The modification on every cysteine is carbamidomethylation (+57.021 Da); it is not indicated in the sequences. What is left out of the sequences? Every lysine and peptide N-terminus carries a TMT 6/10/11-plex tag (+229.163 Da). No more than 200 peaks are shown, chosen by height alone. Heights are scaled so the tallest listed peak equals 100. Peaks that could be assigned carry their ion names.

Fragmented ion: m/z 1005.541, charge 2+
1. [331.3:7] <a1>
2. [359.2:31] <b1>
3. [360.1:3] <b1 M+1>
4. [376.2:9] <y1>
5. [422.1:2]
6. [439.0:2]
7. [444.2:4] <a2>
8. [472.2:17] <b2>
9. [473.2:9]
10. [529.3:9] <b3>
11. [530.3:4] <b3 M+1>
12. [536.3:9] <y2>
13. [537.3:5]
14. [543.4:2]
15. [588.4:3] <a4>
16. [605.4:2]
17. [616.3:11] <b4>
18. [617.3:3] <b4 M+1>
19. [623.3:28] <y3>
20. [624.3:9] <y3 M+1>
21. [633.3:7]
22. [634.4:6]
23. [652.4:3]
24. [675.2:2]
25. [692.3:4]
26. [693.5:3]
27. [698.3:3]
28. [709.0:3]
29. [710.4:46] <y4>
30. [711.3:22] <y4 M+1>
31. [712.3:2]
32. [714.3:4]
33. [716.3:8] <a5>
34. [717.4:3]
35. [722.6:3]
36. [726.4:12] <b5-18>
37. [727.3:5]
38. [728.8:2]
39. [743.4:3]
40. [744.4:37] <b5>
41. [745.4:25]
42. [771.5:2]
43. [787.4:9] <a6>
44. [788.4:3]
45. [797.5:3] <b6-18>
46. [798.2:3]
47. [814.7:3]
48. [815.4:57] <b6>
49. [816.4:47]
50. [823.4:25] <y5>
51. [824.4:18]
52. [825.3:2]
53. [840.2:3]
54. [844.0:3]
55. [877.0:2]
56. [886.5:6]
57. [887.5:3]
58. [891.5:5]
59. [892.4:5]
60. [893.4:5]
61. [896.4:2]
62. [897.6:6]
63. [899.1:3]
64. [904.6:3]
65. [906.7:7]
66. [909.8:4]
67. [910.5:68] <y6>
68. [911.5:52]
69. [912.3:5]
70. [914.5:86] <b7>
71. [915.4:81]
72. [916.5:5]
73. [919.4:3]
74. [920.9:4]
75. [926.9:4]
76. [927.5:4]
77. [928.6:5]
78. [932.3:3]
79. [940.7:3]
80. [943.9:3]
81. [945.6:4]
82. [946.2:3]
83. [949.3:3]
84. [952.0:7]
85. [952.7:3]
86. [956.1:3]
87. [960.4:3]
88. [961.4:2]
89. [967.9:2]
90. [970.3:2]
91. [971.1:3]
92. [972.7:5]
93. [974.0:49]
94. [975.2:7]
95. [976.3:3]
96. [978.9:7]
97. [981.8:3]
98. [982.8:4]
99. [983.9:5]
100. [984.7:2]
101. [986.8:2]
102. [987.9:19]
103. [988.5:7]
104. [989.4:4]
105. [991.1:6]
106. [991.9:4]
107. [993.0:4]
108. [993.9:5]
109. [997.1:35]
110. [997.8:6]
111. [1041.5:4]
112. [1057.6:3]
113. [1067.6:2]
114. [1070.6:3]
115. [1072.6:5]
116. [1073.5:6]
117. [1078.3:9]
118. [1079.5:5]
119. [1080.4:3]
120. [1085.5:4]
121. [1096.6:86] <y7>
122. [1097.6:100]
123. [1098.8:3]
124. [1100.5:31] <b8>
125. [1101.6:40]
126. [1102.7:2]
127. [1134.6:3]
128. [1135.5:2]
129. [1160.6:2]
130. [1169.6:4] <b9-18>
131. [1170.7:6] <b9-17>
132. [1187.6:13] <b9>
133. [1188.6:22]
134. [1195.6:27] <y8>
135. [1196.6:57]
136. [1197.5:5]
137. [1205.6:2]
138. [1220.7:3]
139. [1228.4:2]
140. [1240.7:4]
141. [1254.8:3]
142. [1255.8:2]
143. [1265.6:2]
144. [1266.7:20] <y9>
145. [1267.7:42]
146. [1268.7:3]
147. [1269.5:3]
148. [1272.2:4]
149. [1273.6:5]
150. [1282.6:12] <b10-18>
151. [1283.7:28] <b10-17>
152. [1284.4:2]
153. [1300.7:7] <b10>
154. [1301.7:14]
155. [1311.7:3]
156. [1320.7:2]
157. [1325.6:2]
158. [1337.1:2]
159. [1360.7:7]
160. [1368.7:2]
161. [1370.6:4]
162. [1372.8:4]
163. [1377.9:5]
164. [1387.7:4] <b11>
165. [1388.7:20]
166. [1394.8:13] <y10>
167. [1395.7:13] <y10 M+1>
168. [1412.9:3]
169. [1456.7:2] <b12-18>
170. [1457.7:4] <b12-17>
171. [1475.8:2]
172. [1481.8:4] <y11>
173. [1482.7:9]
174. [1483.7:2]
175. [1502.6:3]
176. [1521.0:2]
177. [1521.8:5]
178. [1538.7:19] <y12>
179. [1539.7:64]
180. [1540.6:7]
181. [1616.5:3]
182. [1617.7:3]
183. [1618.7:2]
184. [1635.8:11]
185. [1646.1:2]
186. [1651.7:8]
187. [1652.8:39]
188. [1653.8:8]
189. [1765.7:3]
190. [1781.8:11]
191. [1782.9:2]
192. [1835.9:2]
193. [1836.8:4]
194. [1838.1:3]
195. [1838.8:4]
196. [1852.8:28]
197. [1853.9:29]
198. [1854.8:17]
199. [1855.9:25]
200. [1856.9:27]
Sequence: EIGSQAVWSLSSCK
Match confidence: 0.99
Molecular formula: C82[13C]8H146N20[15N]2O27S
Calculated monoisotopic mass: 2009.0658 Da
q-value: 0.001
Protein match: Anaphase-promoting complex subunit 10 (ANAPC10, Q9UM13)
Residues the ladder does not order: none

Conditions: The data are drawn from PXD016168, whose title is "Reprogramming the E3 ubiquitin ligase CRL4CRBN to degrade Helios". organism=Homo sapiens. For digestion, trypsin was used. Setup: Orbitrap Fusion Lumos, CID. Expect fragment mass errors of up to 0.5 m/z.